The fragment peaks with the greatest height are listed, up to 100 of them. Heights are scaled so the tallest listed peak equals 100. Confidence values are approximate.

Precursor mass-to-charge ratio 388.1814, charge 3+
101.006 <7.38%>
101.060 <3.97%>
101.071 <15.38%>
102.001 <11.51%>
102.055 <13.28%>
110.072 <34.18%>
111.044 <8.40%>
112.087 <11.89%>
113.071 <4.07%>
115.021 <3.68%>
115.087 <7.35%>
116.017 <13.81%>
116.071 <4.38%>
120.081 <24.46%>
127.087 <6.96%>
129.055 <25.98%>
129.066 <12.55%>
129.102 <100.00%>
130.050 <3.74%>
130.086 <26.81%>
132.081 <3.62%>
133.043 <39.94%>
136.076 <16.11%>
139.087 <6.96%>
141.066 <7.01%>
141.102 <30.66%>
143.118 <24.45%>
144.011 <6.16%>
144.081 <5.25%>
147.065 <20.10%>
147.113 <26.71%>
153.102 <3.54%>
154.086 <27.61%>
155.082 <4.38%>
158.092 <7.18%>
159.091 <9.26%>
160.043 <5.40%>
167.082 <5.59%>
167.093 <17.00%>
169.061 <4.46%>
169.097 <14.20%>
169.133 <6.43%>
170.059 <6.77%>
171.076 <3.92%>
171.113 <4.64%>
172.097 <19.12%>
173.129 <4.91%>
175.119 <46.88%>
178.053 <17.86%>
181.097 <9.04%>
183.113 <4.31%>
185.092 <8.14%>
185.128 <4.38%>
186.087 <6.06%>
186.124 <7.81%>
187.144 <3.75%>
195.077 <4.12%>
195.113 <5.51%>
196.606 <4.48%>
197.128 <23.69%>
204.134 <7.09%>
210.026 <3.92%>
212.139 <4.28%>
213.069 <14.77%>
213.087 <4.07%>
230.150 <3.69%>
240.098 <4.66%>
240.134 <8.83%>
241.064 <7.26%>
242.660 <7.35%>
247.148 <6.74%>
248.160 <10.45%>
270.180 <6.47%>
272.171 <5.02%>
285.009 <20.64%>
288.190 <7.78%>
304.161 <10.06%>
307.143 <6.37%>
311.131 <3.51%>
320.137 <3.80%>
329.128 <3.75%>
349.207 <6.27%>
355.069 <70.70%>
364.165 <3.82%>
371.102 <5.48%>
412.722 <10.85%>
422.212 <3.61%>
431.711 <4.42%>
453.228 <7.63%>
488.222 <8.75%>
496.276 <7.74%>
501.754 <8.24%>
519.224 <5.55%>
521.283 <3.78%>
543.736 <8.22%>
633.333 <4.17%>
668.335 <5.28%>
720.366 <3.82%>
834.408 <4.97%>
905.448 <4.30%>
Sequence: C[Carbamidomethyl]PANSHFTTK (very high)
Elemental formula: C49H75N15O16S; Calculated monoisotopic mass: 1161.5237 Da; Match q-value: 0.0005; Taxon: Macrostomum lignano
Assigned peaks:
  110.072 H immonium
  116.071 y2-NH3(2+)
  120.081 F immonium
  129.102 y1-H2O
  130.086 y1-NH3
  133.043 a1
  147.113 y1
  230.150 y2-H2O
  248.160 y2
  329.128 b3
  349.207 y3
  453.228 y8(2+)
  496.276 y4
  501.754 y9(2+)
  633.333 y5
  720.366 y6
  834.408 y7
  905.448 y8

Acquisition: The sample analysed here came from Macrostomum lignano. Experimental condition: strain: DV1; material: adhesive footprints. The digest was prepared with trypsin. Instrument: Q Exactive; fragmentation: HCD.